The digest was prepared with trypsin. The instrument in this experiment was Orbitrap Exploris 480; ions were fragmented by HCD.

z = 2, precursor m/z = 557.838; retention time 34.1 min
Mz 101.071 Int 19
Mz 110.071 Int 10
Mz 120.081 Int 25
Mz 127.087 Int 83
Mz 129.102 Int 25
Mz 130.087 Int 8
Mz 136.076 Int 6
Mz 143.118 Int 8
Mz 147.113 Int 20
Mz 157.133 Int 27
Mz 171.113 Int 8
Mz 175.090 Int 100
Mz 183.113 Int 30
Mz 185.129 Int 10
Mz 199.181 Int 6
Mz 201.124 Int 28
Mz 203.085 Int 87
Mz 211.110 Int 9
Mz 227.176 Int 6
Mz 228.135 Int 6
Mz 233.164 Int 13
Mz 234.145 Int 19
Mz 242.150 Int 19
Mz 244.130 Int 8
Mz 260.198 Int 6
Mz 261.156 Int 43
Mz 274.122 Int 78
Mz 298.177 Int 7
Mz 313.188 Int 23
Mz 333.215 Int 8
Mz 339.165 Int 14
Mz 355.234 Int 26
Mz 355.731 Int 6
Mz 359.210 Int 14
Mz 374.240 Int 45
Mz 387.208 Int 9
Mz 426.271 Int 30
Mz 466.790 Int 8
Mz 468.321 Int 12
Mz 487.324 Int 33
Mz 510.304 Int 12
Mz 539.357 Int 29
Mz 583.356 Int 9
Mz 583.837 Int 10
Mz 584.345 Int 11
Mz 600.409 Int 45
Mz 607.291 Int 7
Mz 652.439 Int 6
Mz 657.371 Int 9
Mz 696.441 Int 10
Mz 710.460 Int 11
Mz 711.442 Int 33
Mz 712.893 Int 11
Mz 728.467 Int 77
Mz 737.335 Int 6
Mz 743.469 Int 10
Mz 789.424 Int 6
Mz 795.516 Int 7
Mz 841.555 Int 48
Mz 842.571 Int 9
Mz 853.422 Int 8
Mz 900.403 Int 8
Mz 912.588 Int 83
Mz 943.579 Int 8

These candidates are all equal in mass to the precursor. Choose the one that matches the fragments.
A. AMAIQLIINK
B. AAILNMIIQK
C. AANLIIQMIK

Chosen: A (AMAIQLIINK). Matching the b and y ions to the spectrum gives 11 for A, 1 for B and 2 for C.

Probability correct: 99%
Peak identities:
101.071,Q immonium
129.102,y1-H2O
130.087,y1-NH3
147.113,y1
157.133,internal AI-CO
175.090,a2
185.129,internal AI
199.181,internal LI-CO
203.085,b2
227.176,internal LI
228.135,internal IN
242.150,internal IQ
244.130,y2-NH3
261.156,y2
274.122,b3
313.188,internal AIQ
355.234,internal IQL
359.210,a4
374.240,y3
387.208,b4
426.271,internal AIQL
468.321,internal IQLI
487.324,y4
600.409,y5
711.442,y6-NH3
728.467,y6
841.555,y7
912.588,y8